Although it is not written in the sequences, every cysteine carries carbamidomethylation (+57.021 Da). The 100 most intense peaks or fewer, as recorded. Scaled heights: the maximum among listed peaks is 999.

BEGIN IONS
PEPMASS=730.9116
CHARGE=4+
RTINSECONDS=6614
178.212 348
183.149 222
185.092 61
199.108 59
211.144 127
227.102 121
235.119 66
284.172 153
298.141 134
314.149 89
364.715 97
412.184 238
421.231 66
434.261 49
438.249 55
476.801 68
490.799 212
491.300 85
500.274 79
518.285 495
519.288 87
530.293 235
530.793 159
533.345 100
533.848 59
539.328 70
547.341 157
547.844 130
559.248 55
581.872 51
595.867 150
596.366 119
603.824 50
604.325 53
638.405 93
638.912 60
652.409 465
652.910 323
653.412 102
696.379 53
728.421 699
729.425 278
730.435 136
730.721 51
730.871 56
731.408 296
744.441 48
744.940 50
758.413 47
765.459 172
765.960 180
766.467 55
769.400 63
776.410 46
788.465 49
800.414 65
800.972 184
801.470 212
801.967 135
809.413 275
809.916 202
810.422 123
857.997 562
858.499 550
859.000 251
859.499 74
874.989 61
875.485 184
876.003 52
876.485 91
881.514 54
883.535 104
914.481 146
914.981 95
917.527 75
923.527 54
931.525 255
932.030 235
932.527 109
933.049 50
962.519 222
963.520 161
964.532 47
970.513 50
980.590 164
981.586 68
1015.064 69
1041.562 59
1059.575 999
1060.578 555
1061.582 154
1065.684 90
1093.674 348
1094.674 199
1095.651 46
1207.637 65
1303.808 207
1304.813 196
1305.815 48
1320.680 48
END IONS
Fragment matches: 183.149 a(2) | 185.092 int PS | 199.108 int PE-CO | 211.144 b(2) | 227.102 int PE | 235.119 int PH | 284.172 y(2) | 298.141 int PEA | 364.715 y(6) 2+ | 412.184 int PEAN | 421.231 y(3) | 438.249 y(7) 2+ | 490.799 b(9) 2+ | 491.300 b(9) 2+ 13C | 500.274 y(4)-H2O | 518.285 y(4) | 519.288 y(4) 13C | 530.293 y(9) 2+ | 530.793 y(9) 2+ 13C | 547.341 b(10) 2+ | 547.844 b(10) 2+ 13C | 559.248 int PEANF | 595.867 b(11) 2+ | 596.366 b(11) 2+ 13C | 603.824 y(10) 2+ | 604.325 y(10) 2+ 13C | 652.409 b(12) 2+ | 652.910 b(12) 2+ 13C | 653.412 b(12) 2+ 13C2 | 728.421 y(6) | 729.425 y(6) 13C | 730.435 y(6) 13C2 | 765.459 b(14) 2+ | 765.960 b(14) 2+ 13C | 766.467 b(14) 2+ 13C2 | 800.414 y(14)-H2O 2+ | 800.972 b(15) 2+ | 801.470 b(15) 2+ 13C | 801.967 b(15) 2+ 13C2 | 809.413 y(14) 2+ | 809.916 y(14) 2+ 13C | 810.422 y(14) 2+ 13C2 | 857.997 b(16) 2+ | 858.499 b(16) 2+ 13C | 859.000 b(16) 2+ 13C2 | 859.499 b(16) 2+ 13C3 | 875.485 y(7) | 876.485 y(7) 13C | 881.514 b(8) | 914.481 y(16) 2+ | 914.981 y(16) 2+ 13C | 931.525 b(17) 2+ | 932.030 b(17) 2+ 13C | 932.527 b(17) 2+ 13C2 | 962.519 y(8) | 963.520 y(8) 13C | 980.590 b(9) | 981.586 b(9) 13C | 1015.064 b(19)-NH3 2+ | 1041.562 y(9)-H2O | 1059.575 y(9) | 1060.578 y(9) 13C | 1061.582 y(9) 13C2 | 1065.684 a(10) | 1093.674 b(10) | 1094.674 b(10) 13C | 1303.808 b(12) | 1304.813 b(12) 13C | 1305.815 b(12) 13C2 | 1320.680 y(11)
Possible sequences:
1. LPSLRKGEVLPLPEANFPSFPLPHHK [confident, 99%]
Molecular formula: C138H214N36O34
Calculated monoisotopic mass: 2919.6123 Da
Intensity explained: 85%
Backbone bonds with an ion: 16 of 25
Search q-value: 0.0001
Order not fixed by the main ion series: L1-P2, S3-E8, P13-E14, P21-L22, H25-K26

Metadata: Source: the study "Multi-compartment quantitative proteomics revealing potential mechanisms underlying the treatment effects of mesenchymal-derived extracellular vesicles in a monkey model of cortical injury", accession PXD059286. The sample analysed here came from Macaca mulatta. Sample conditions: material: depleted plasma; health: cortical injury of primary motor cortex; time: 14 days after injury (before second infusion). The peptides come from proteins digested with trypsin. The fragmentation method was HCD, and the measurements were made on Orbitrap Fusion Lumos.